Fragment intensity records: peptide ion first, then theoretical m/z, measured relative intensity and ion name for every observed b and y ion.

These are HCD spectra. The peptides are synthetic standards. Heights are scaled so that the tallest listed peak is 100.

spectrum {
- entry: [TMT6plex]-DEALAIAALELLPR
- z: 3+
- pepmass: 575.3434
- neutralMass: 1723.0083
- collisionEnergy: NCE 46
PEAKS
* 729.398 100 = b5
* 658.361 78 = b4
* 545.277 66 = b3
* 474.240 31 = b2
* 272.172 30 = y2
* 498.340 27 = y4
* 627.382 22 = y5
* 175.119 18 = y1
* 740.466 14 = y6
* 811.504 14 = y7
* 842.482 14 = b6
* 882.541 14 = y8
* 385.256 10 = y3
* 345.197 9 = b1
* 913.519 7 = b7
* 984.556 2 = b8
* 995.625 1 = y9
}

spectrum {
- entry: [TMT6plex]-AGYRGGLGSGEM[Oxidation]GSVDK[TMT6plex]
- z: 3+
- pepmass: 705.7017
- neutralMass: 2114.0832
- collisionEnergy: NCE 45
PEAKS
* 376.276 100 = y1
* 491.303 46 = y2
* 734.425 27 = y5
* 590.371 21 = y3
* 617.823 20 = b11 2+
* 301.207 16 = b1
* 521.292 16 = b3
* 677.403 16 = y4
* 358.229 14 = b2
* 553.301 10 = b10 2+
* 1234.638 8 = b11
* 339.205 7 = y4 2+
* 791.436 6 = b6
* 481.274 4 = b8 2+
* 524.790 4 = b9 2+
* 1105.595 4 = b10
* 396.222 3 = b6 2+
* 452.764 2 = b7 2+
* 961.542 2 = b8
* 367.716 1 = y5 2+
* 691.345 1 = y12 2+
}

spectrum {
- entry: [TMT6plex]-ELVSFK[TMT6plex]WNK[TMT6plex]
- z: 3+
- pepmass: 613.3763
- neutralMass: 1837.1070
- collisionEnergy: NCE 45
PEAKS
* 359.213 100 = b1
* 472.297 75 = b2
* 571.365 43 = b3
* 676.398 38 = y3
* 490.319 37 = y2
* 376.276 34 = y1
* 658.397 34 = b4
* 805.466 14 = b5
* 581.865 9 = b6 2+
* 634.382 8 = y6 2+
* 683.916 5 = y7 2+
* 740.458 5 = y8 2+
* 517.332 4 = y4 2+
* 590.866 4 = y5 2+
* 1267.756 4 = y6
* 731.927 3 = b8 2+
* 1033.656 3 = y4
* 674.905 2 = b7 2+
* 1162.724 2 = b6
* 1180.724 2 = y5
* 1366.825 1 = y7
}

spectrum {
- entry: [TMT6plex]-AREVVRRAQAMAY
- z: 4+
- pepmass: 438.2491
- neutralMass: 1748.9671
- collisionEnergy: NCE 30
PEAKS
* 499.959 100 = b11 3+
* 523.638 77 = b12 3+
* 182.081 76 = y1
* 456.279 30 = b10 3+
* 253.118 17 = y2
* 432.600 7 = b9 3+
* 749.435 6 = b11 2+
* 229.158 4 = b2 2+
* 366.235 3 = b7 3+
* 582.819 3 = y10 2+
* 683.915 3 = b10 2+
* 301.207 2 = b1
* 389.914 2 = b8 3+
* 647.340 2 = y11 2+
* 343.213 1 = b4 2+
}

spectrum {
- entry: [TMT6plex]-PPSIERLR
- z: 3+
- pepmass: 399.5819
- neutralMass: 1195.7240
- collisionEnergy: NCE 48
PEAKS
* 175.119 100 = y1
* 288.203 39 = y2
* 511.308 30 = b3
* 327.223 23 = b1
* 435.761 12 = y7 2+
* 222.656 10 = y3 2+
* 444.304 5 = y3
* 870.516 5 = y7
* 387.235 3 = y6 2+
* 424.276 3 = b2
* 773.463 3 = y6
* 624.392 2 = b4
* 287.177 1 = y4 2+
* 343.719 1 = y5 2+
* 573.347 1 = y4
* 686.431 1 = y5
}

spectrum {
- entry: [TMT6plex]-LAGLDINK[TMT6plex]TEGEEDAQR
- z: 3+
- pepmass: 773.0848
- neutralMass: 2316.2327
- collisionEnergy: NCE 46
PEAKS
* 374.215 100 = y3
* 175.119 86 = y1
* 343.254 57 = b1
* 699.424 49 = b5
* 471.313 35 = b3
* 414.291 29 = b2
* 489.242 13 = y4
* 804.348 13 = y7
* 584.397 11 = b4
* 303.178 10 = y2
* 618.284 8 = y5
* 812.508 4 = b6
* 926.551 4 = b7
* 1034.438 4 = y9
* 933.391 3 = y8
* 642.408 2 = b8 2+
* 747.327 1 = y6
* 757.453 1 = b10 2+
}

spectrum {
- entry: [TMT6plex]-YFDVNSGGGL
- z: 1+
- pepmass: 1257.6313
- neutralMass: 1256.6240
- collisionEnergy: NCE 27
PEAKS
* 655.329 100 = b3
* 754.397 60 = b4
* 868.440 49 = b5
* 955.472 38 = b6
* 540.302 27 = b2
* 1126.537 27 = b9
* 393.234 26 = b1
* 1069.515 25 = b8
* 1012.494 23 = b7
* 865.405 7 = y9
* 504.241 3 = y6
* 603.310 2 = y7
}

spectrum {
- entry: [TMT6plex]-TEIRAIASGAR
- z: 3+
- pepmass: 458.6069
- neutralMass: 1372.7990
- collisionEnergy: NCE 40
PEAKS
* 460.260 100 = b2
* 457.780 83 = y9 2+
* 461.247 78 = y5
* 175.119 71 = y1
* 645.368 53 = y7
* 564.832 52 = b9 2+
* 574.331 44 = y6
* 573.345 31 = b3
* 390.210 29 = y4
* 365.226 28 = b4 2+
* 331.218 27 = b1
* 600.351 18 = b10 2+
* 401.238 16 = y8 2+
* 457.287 11 = b6 2+
* 303.178 10 = y3
* 492.806 8 = b7 2+
}

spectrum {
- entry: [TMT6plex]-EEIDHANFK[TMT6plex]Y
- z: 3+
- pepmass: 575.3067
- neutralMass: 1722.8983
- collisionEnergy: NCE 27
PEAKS
* 800.450 100 = y4
* 519.756 93 = b7 2+
* 686.407 90 = y3
* 462.735 68 = b6 2+
* 539.339 53 = y2
* 593.291 27 = b8 2+
* 924.462 10 = b6
* 182.081 4 = y1
* 1185.574 3 = b8
}

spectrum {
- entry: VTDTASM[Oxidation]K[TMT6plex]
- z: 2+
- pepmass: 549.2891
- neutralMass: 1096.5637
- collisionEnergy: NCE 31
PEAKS
* 610.343 100 = y3
* 681.380 45 = y4
* 897.455 33 = y6
* 376.276 30 = y1
* 523.311 29 = y2
* 201.123 23 = b2
* 782.428 21 = y5
* 417.198 13 = b4
* 341.194 11 = y4 2+
* 316.150 10 = b3
* 391.718 9 = y5 2+
* 499.755 8 = y7 2+
* 998.503 8 = y7
* 488.235 4 = b5
* 449.231 3 = y6 2+
}

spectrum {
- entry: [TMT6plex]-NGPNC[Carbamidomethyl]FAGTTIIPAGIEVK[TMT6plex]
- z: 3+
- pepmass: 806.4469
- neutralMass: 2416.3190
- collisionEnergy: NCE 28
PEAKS
* 942.582 100 = y7
* 471.795 41 = y7 2+
* 1055.666 16 = y8
* 604.387 13 = y3
* 1475.751 13 = b12
* 774.492 12 = y5
* 376.276 11 = y1
* 475.344 10 = y2
* 990.466 10 = b7
* 528.337 9 = y8 2+
* 1362.667 9 = b11
* 919.429 6 = b6
* 845.529 5 = y6
* 772.361 4 = b5
* 1047.488 4 = b8
* 1249.583 4 = b10
* 1148.536 3 = b9
* 612.330 2 = b4
* 1168.750 2 = y9
}

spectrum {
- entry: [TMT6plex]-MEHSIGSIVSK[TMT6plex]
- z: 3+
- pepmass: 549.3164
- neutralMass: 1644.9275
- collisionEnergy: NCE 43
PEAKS
* 490.253 100 = b2
* 314.160 96 = b3 2+
* 463.308 92 = y2
* 357.676 85 = b4 2+
* 562.376 61 = y3
* 376.276 35 = y1
* 627.312 28 = b3
* 442.729 20 = b6 2+
* 714.344 20 = b4
* 361.211 19 = b1
* 819.514 15 = y6
* 675.460 8 = y4
* 414.218 5 = b5 2+
* 762.492 5 = y5
* 486.245 4 = b7 2+
* 827.428 3 = b5
* 884.450 2 = b6
* 932.598 1 = y7
* 971.482 1 = b7
}

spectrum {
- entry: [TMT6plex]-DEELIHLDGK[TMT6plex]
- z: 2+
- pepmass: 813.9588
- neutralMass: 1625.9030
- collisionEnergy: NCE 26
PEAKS
* 433.297 100 = y2
* 1194.620 63 = b8
* 798.467 62 = y5
* 829.450 61 = b5
* 716.366 40 = b4
* 548.324 29 = y3
* 661.408 29 = y4
* 966.509 24 = b6
* 603.282 22 = b3
* 911.551 19 = y6
* 345.197 17 = b1
* 1079.593 14 = b7
* 474.240 11 = b2
* 1024.635 11 = y7
* 1282.720 11 = y9
* 641.864 8 = y9 2+
* 376.276 7 = y1
* 1153.678 6 = y8
* 399.737 3 = y5 2+
* 577.343 2 = y8 2+
}

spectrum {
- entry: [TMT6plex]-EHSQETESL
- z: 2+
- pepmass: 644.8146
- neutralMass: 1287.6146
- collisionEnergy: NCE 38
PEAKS
* 420.706 100 = b5 2+
* 356.185 71 = b4 2+
* 496.272 64 = b2
* 583.304 61 = b3
* 471.230 47 = b6 2+
* 219.134 46 = y2
* 840.405 39 = b5
* 711.362 36 = b4
* 359.213 31 = b1
* 132.102 22 = y1
* 535.751 21 = b7 2+
* 449.224 16 = y4
* 941.453 9 = b6
* 1070.495 9 = b7
* 110.071 6 = imm(H)
}